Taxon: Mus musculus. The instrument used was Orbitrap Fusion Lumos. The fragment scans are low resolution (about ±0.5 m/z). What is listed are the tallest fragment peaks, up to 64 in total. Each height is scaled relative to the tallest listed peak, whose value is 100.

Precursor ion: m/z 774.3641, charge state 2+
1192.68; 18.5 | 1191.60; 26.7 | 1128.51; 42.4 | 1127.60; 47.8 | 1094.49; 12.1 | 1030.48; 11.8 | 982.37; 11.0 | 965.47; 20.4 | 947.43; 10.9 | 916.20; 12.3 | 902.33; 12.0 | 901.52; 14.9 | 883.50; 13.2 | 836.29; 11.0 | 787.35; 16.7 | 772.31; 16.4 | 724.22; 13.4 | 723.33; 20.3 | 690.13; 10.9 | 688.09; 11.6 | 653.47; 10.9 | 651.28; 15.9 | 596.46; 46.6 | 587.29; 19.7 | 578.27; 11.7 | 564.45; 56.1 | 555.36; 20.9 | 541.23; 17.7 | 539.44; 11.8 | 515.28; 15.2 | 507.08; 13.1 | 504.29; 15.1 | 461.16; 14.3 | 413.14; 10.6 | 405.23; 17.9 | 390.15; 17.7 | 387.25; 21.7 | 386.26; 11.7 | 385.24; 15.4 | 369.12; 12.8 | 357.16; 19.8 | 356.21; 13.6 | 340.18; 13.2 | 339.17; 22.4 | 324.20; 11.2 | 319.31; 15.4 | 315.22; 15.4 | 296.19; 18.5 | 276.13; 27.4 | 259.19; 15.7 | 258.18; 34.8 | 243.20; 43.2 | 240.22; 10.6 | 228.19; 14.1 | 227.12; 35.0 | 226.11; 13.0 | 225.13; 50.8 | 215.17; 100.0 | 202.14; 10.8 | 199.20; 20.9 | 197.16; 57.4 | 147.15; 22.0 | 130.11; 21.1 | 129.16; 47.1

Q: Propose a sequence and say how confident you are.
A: ELNPEEGKM[Oxidation]VEEK
Assignment confidence: 0.99

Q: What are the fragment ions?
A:
* 147.15 = y1
* 276.13 = y2
* 405.23 = y3
* 504.29 = y4
* 651.28 = y5
* 836.29 = y7
* 965.47 = y8
* 1094.49 = y9
* 1191.60 = y10
* 596.46 = y10^2
* 653.47 = y11^2
* 243.20 = b2
* 357.16 = b3
* 129.16 = y1-H2O
* 258.18 = y2-H2O
* 387.25 = y3-H2O
* 947.43 = y8-H2O
* 225.13 = b2-H2O
* 339.17 = b3-H2O
* 215.17 = a2
* 555.36 = a5
* 1192.68 = y10 iso1

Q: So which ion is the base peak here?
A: The identity of the m/z 215.17 peak is a2: the first 2 residues (EL), charge 1+, minus CO.